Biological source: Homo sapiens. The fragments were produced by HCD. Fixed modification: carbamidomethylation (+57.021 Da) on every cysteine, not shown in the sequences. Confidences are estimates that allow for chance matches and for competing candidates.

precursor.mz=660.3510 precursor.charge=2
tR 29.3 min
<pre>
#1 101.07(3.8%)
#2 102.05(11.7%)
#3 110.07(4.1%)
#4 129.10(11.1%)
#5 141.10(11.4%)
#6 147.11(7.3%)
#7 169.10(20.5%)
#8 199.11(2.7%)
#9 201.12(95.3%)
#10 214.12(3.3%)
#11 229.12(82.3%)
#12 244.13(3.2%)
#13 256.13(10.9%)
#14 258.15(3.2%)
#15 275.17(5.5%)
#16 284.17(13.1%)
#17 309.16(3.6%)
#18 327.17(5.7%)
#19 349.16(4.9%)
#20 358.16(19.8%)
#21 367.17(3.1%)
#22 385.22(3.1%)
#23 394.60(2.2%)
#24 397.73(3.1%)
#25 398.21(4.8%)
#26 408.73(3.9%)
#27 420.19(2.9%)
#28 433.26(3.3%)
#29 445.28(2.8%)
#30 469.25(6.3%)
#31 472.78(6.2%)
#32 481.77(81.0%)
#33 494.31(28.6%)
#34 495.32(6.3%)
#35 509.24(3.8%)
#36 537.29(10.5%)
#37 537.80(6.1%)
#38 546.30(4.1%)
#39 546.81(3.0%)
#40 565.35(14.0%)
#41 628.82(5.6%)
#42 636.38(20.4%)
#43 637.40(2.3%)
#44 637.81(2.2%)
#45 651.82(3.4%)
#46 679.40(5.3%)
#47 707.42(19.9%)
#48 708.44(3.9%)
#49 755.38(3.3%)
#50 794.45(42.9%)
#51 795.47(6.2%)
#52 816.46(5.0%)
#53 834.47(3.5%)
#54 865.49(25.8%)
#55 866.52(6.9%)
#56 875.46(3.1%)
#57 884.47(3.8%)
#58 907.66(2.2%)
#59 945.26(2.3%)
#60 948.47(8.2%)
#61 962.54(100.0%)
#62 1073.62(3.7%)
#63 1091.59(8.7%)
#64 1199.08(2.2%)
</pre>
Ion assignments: 102.05 (immonium E), 110.07 (immonium H), 129.10 (y1-18), 141.10 (int PA-28), 147.11 (y1), 169.10 (int PA), 201.12 (a2), 214.12 (int AAA), 229.12 (b2), 256.13 (int PAS), 284.17 (y2), 327.17 (int PASA), 358.16 (b3), 481.77 (y10^2), 494.31 (y4), 537.29 (y11-18^2), 546.30 (y11^2), 565.35 (y5), 636.38 (y6), 707.42 (y7), 794.45 (y8), 865.49 (y9), 962.54 (y10), 1091.59 (y11)
Best candidate: DLEPASAAAPLHK
ID confidence: 99%
Other candidates: none
Mods: none
Error: -0.5 ppm
Protein: Tensin-1 (TNS1, Q9HBL0)
Species: Homo sapiens
Precursor neutral mass: 1318.687 Da